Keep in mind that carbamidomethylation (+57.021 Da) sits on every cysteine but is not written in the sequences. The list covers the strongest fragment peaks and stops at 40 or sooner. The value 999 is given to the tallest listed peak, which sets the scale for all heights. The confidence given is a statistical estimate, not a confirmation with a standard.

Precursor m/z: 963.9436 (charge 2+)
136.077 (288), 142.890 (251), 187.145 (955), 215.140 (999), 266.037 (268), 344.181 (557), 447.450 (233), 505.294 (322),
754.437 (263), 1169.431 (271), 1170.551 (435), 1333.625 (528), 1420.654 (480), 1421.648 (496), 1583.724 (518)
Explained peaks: b2 215.140, a2 187.145, b3 344.181, y11 1333.625, y13 1583.724, y12 isotope 1421.648, y12 1420.654, y10 1170.551, y5 505.294, imm Y 136.077
Best candidate: TLEYSYNDYCLSTVAK
Certainty: 0.90
Could also be: none found
Mods: only the fixed ones
Formula: C85H127N19O30S
Calculated mass: 1925.8717 Da
Mass error: +0.5 ppm
Backbone bonds with an ion: 6 of 15
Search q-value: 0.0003
Species: Aspergillus oryzae
Neutral mass: 1925.873 Da
Residues whose order the peaks leave open: T1-L2, N7-L11, S12-K16

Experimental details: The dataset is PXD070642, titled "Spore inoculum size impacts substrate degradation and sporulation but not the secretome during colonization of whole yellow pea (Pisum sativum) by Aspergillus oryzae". Organisms in this study: Lathyrus oleraceus and Aspergillus oryzae RIB40. Aqueous extracts of colonized peas; SDC lysis, TCEP/CAA reduction-alkylation, Lys-C/trypsin digestion, C18 cleanup; nanoLC C18 85 min gradient, Orbitrap Exploris 480 DDA HCD, technical triplicates. Sample details: material: aqueous extract of colonized pea; time: 7 days; medium: whole yellow pea (solid-state fermentation). Proteins were digested with trypsin. Acquisition instrument: Orbitrap Exploris 480.